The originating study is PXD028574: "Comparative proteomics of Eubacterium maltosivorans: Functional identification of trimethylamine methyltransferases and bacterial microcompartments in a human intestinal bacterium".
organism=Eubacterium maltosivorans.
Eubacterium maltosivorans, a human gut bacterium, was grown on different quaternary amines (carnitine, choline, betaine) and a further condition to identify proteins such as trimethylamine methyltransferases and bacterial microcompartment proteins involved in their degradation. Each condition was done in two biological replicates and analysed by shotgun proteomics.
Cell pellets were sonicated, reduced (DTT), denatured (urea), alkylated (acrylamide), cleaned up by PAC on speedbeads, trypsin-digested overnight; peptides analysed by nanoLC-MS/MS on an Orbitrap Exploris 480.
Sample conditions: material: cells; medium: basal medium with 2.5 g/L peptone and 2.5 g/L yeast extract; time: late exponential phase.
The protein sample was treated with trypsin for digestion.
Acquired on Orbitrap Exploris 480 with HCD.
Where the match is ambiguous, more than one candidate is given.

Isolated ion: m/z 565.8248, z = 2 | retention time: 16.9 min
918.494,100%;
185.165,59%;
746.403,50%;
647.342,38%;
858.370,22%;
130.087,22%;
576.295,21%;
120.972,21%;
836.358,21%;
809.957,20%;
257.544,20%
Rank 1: LVTAVADNLSK [good]
PTMs: none; Theoretical neutral mass: 1129.6343 Da; Precursor error: +0.7 ppm; Matched intensity: 74%; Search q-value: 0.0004; Source protein: Ferredoxin (CPZ25_004095, A0A4P9C7F1); Location: 20-30; Precursor neutral mass: 1129.635 Da; Order taken from the database: L1-V2, T3-A4, D7-K11
Assignments: 918.494 (y_9) | 185.165 (a_2) | 746.403 (y_7) | 647.342 (y_6) | 130.087 (y_1-NH3) | 576.295 (y_5)